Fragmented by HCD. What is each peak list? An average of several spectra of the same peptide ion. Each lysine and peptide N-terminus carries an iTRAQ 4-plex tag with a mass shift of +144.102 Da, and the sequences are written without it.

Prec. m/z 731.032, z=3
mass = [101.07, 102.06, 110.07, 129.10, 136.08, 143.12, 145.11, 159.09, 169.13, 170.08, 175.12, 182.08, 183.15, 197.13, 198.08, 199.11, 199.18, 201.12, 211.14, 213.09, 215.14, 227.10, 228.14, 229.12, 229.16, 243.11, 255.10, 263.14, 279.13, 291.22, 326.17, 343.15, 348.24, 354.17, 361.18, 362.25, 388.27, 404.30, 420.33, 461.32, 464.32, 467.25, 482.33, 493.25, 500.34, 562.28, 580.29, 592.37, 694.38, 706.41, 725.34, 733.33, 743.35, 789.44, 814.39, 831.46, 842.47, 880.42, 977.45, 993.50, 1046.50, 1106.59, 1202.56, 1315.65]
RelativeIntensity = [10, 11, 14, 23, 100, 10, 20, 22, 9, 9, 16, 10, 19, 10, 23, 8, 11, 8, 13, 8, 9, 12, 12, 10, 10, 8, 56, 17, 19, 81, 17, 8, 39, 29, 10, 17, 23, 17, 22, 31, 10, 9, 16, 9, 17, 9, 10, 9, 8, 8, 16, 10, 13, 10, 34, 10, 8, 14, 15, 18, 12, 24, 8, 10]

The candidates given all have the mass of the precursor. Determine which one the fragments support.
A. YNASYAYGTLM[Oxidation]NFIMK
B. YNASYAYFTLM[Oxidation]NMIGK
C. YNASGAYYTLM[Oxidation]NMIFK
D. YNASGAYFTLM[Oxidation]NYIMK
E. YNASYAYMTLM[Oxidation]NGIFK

B, i.e. YNASYAYFTLM[Oxidation]NMIGK. b and y ions matched to peaks: 6 for A, 10 for B, 3 for C, 3 for D and 6 for E.

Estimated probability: 99%
Ion assignments: 136.08 (immonium Y), 291.22 (y1), 348.24 (y2), 814.39 (b6), 461.32 (y3), 145.11 (cleaved tag), 977.45 (b7), 743.35 (b5), 580.29 (b4), 789.44 (y6-CH4SO), 562.28 (b4-H2O), 493.25 (b3), 592.37 (y4), 706.41 (y5)